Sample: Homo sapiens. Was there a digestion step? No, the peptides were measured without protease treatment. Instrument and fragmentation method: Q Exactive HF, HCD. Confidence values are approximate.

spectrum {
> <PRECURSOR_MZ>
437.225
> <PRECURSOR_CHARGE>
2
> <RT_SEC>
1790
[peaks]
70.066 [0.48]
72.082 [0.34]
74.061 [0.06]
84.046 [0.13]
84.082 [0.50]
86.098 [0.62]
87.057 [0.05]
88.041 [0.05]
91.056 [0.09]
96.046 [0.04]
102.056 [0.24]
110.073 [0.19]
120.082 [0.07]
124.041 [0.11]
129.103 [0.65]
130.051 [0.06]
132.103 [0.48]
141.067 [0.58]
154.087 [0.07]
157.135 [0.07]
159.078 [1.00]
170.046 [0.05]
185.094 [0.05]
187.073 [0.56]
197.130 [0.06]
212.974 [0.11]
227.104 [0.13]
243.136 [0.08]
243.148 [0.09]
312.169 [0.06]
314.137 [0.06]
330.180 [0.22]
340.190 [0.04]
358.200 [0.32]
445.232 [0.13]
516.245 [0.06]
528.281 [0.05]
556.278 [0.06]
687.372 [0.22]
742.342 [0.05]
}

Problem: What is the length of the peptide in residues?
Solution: Its length is 9 residues.

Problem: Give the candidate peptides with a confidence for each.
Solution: GEGGKSPEL
Estimated probability: 0.99
Competing matches: none

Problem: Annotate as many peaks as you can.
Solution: 70.066: imm P, 84.046: imm E-18, 84.082: imm K-17, 86.098: imm L/I, 102.056: imm E, 132.103: y1, 159.078: a2, 185.094: int. SP, 187.073: b2, 227.104: int. PE, 243.136: y2-18, 243.148: int. GGK, 314.137: int. SPE, 330.180: int. GGKS, 340.190: y3-18, 358.200: y3, 445.232: y4, 516.245: b6, 687.372: y7, 742.342: b8

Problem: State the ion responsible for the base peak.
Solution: The peak at m/z 159.078 is the ion a2, which here means the first 2 residues (GE), charge 1+, minus CO.